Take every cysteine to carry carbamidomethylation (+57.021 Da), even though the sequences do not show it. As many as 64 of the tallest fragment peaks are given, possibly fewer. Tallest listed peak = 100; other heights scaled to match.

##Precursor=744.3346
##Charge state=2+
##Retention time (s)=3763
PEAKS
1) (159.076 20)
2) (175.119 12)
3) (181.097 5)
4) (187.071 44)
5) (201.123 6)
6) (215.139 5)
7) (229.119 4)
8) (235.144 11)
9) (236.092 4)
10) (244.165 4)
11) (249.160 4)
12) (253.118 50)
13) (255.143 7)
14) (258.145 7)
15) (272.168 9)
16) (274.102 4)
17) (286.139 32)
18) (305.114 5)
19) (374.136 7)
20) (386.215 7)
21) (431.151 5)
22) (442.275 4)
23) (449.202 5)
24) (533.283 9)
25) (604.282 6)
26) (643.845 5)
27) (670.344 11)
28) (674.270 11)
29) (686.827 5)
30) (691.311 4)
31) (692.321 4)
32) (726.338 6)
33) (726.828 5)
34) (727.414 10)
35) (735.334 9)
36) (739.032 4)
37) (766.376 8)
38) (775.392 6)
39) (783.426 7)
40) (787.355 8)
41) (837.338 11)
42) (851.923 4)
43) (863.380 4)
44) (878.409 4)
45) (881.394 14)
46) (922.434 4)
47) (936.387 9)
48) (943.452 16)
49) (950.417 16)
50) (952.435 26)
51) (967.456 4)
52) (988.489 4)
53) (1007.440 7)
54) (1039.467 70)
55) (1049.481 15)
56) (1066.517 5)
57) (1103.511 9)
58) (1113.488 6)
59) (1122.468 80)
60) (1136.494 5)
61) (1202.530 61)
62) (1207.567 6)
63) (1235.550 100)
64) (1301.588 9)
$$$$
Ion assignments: b(11) = 1235.550 | b(10) = 1122.468 | y(9) = 1039.467 | y(10) = 1202.530 | y(2) = 253.118 | b(2) = 187.071 | b(3) = 286.139 | y(8) = 952.435 | a(2) = 159.076 | y(7) = 881.394 | p-H2O 2+ = 735.334 | y(11) = 1301.588 | y(6) = 766.376 | a(3) = 258.145 | b(9) = 1007.440 | int. EV-CO = 201.123 | b(4) = 449.202 | int. SAD = 274.102 | y(7)-H2O = 863.380 | int. EV = 229.119
Best match: GEVYSADREDLYA
Confidence: high, 99%
Modified residues: none
Calculated mass: 1486.6576 Da
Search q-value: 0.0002
Cleavage: one end was not made by the enzyme
Stretches of unproven order: G1-E2, R8-E9, Y12-A13

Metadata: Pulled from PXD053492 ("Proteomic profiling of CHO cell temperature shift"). Species sampled: Cricetulus griseus. Sample conditions: strain: CHO-K1 (monoclonal antibody producing); material: cells; medium: SFM-II; treatment: 37 °C (no shift). Digest: trypsin. Precursors were fragmented using HCD; instrument: Orbitrap Eclipse.